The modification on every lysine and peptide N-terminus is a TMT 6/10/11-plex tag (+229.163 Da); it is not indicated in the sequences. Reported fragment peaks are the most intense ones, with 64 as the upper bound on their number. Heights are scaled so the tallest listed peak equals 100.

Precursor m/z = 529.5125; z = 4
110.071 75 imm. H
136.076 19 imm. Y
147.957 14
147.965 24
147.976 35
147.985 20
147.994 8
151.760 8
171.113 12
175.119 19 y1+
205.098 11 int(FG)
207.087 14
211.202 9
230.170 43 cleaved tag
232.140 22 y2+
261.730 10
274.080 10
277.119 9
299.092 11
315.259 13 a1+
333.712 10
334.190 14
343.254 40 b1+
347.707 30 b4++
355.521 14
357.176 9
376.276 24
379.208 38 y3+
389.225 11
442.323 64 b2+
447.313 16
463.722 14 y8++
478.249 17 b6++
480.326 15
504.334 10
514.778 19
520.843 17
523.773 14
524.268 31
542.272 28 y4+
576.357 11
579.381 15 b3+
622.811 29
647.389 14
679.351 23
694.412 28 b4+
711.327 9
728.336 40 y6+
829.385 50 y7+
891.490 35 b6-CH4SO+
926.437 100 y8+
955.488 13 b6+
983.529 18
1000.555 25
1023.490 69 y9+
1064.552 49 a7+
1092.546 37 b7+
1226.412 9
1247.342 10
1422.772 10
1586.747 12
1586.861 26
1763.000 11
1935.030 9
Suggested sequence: LVHDM(ox)NHPPTGEYFGR
Assignment confidence: high, 99%
Alternatives: nothing close
Formula: C91[13C]4H140N25[15N]O27S; Precursor mass error: +0.1 ppm; Explained intensity: 59%; Cleavages seen: 13 of 15; Source protein: Thyroid hormone receptor interactor 6 (TRIP6, A0A8C0YVX9); Residues: 265-280; Order not fixed by the main ion series: M5-N6, G11-E12

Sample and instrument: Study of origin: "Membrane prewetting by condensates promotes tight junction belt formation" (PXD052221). Sample source (organism): Canis lupus familiaris. Time-resolved APEX2 proximity proteomics of ZO-1 in MDCK-II cells after a calcium switch, to follow how tight junction composition changes during belt assembly. Samples are compared with the calcium-depleted state (time zero) using TMT10plex labelling. The sample: strain: MDCK-II. The digesting enzyme was trypsin. Recorded on Orbitrap Fusion Lumos.